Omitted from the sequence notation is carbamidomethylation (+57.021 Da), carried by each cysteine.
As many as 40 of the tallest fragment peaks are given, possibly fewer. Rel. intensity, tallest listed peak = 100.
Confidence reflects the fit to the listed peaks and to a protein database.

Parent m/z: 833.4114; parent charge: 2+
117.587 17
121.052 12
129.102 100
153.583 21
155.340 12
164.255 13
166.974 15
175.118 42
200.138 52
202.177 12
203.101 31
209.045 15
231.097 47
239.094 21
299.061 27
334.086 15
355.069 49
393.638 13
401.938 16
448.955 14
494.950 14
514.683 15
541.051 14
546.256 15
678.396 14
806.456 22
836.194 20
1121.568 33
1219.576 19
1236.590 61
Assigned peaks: 175.118 y1 | 203.101 a2 | 231.097 b2 | 678.396 y5 | 806.456 y6 | 1121.568 y8 | 1219.576 y9-NH3 | 1236.590 y9
Potential peptides: {"TEAKDWEQFEVKR": "confident"}
Modifications: none
Chemical formula: C74H112N20O24
Theoretical neutral mass: 1664.8158 Da
Backbone bonds with an ion: 6 of 12
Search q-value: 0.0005

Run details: Organism(s): Nitrospira moscoviensis. Sample details: run type: fraction series; strain: M-1; genome: NZ_CP011801.1; material: cells; medium: NOB mineral salts medium with nitrite; setting: membrane bioreactor, steady state; extract: soluble protein fraction, high pH reversed-phase fractionated; fraction: high pH fraction 3. The peptides come from proteins digested with trypsin. The instrument used was Q Exactive.